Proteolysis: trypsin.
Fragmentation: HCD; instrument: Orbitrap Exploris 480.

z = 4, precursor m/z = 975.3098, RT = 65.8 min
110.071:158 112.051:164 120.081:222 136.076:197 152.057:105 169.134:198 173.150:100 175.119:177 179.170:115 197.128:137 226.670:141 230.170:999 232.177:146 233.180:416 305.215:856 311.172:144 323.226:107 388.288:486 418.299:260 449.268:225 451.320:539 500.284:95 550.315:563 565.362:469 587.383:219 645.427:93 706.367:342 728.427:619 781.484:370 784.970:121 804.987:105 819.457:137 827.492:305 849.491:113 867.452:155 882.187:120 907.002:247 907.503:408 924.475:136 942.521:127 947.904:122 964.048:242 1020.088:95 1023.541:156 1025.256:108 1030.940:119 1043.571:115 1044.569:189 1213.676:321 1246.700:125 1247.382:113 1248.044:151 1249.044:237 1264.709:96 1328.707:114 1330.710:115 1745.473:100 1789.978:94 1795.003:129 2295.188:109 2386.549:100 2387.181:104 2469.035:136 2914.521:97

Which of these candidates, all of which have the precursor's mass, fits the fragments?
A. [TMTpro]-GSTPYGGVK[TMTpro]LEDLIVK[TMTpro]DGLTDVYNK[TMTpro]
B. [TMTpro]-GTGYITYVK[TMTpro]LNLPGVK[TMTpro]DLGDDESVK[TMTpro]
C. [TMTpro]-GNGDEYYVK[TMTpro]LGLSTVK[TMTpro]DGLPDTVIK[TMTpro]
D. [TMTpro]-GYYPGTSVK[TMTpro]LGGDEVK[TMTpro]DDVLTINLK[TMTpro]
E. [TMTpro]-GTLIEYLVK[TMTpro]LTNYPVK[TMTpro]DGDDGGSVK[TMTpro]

A. Matched b and y ions per candidate: 17 for A, 2 for B, 1 for C, 1 for D and 1 for E.

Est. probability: 99%
Identified fragments: immonium Y at 136.076, whole tag at 305.215, b2 at 449.268, y1 at 451.320, b3 at 550.315, y2 at 565.362, y3 at 728.427, b10 2+ at 784.970, y4 at 827.492, b11 2+ at 849.491, b6 at 867.452, b12 2+ at 907.002, b12 2+ 13C at 907.503, b7 at 924.475, y5 at 942.521, b14 2+ at 1020.088, b8 at 1023.541, y6 at 1043.571, y8 at 1213.676, y9 at 1328.707, b12-H2O at 1795.003